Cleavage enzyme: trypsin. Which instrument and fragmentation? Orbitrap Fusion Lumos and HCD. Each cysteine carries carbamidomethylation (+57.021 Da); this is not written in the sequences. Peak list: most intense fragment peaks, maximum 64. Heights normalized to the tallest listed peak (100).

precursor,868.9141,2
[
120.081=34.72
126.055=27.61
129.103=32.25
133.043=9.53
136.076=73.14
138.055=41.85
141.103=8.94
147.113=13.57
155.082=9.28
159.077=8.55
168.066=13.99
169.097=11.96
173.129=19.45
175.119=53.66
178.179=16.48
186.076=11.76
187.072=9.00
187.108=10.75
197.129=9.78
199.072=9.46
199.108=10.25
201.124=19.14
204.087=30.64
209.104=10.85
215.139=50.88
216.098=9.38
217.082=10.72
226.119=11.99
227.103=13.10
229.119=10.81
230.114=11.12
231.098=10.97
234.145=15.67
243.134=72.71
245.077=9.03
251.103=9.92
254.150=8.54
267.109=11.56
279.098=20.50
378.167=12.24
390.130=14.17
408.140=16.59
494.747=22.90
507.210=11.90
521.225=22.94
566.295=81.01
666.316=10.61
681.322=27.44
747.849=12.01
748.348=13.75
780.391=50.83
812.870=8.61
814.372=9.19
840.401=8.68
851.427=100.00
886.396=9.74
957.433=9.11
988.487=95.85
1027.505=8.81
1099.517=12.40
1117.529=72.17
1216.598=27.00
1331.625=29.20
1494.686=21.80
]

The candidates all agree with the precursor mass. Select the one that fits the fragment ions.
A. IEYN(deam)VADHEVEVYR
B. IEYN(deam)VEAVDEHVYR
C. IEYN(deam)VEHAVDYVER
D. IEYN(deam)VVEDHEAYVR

Option: C; peptide: IEYN(deam)VEHAVDYVER.

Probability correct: 99%
Interpreted peaks: y1 175.119, y4 566.295, y5 681.322, y6 780.391, y7 851.427, y8 988.487, y8^2+ 494.747, y9 1117.529, y10 1216.598, y11 1331.625, y11^2+ 666.316, y12 1494.686, y12^2+ 747.849, b2 243.134, b4 521.225, b7 886.396, b8 957.433, y9-H2O 1099.517, a2 215.139, int. VE-CO 201.124, int. HA 209.104, int. VE 229.119, int. YN(deam)-CO 251.103, int. EH 267.109, int. YN(deam) 279.098, int. YN(deam)V 378.167, int. EYN(deam)-H2O 390.130, int. EYN(deam) 408.140, int. EYN(deam)V 507.210, imm(Y) 136.076, y12^2+ iso1 748.348